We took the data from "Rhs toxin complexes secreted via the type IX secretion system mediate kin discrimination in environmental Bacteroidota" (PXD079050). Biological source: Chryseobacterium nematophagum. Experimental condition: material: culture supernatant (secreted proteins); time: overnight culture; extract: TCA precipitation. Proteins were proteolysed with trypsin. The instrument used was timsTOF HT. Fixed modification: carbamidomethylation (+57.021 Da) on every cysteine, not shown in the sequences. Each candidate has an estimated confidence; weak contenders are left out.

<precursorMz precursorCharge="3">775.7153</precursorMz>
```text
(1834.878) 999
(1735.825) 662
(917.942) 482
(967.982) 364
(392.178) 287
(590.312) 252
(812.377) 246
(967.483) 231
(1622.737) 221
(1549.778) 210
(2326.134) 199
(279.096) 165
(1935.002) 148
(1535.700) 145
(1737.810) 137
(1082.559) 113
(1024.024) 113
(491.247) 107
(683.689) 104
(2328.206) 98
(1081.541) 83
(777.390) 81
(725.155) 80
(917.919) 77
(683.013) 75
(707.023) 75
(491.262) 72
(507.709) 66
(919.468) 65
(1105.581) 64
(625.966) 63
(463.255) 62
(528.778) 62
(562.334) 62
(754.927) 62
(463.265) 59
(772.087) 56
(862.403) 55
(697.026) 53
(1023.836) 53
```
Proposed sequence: YDIVVISDEVYREYVYDGK
Probability: 0.90
Mods: none; Theoretical neutral mass: 2324.1212 Da; Error: +1.2 ppm; Precursor neutral mass: 2324.124 Da; Stretches of unproven order: D8-K19
Marked peaks: 279.096 (b2), 392.178 (b3), 463.255 (a4), 491.247 (b4), 590.312 (b5), 683.013 (y17 3+), 917.942 (y15 2+), 967.483 (y16 2+), 967.982 (y16 2+ isotope), 1024.024 (y17 2+), 1081.541 (y18 2+), 1535.700 (y12), 1622.737 (y13), 1735.825 (y14), 1834.878 (y15)